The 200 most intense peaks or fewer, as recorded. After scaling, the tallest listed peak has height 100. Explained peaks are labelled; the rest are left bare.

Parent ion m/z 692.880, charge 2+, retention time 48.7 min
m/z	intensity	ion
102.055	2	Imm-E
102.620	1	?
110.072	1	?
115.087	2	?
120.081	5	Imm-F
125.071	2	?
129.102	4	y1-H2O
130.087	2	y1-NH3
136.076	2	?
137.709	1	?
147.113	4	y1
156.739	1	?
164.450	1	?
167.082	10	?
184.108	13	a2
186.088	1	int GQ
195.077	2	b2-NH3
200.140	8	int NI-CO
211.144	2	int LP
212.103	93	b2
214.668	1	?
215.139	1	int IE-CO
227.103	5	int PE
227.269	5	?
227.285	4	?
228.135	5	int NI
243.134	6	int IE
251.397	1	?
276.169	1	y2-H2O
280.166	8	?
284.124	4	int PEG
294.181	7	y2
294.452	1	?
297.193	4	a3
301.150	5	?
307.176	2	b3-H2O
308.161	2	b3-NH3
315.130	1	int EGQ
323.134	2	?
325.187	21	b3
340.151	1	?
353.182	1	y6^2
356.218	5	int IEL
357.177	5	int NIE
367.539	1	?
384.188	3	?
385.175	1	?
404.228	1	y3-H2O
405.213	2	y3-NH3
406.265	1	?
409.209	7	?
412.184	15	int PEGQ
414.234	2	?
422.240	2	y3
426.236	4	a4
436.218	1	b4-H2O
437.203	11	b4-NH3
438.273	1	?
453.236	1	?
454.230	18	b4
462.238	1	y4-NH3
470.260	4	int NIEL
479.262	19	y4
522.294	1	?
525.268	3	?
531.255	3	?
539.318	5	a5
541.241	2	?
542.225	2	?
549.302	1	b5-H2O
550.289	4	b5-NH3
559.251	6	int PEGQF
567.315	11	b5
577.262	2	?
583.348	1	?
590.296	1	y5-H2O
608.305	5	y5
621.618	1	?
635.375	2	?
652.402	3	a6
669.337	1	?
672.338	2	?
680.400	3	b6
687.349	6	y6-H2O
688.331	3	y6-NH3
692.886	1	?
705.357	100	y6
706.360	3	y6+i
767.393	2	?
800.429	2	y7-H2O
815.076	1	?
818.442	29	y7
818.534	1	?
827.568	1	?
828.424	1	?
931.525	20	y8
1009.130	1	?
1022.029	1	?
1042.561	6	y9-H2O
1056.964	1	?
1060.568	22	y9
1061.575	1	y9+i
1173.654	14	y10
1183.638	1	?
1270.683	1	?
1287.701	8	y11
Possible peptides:
* PNIELLPEGQFK | 99%
Modifications: none
Elemental formula: C64H101N15O19
Intensity explained: 85%
Backbone bonds with an ion: 11 of 11
Order not shown by the fragments: none

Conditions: Proteolysis was carried out with trypsin. The spectra were recorded with HCD fragmentation.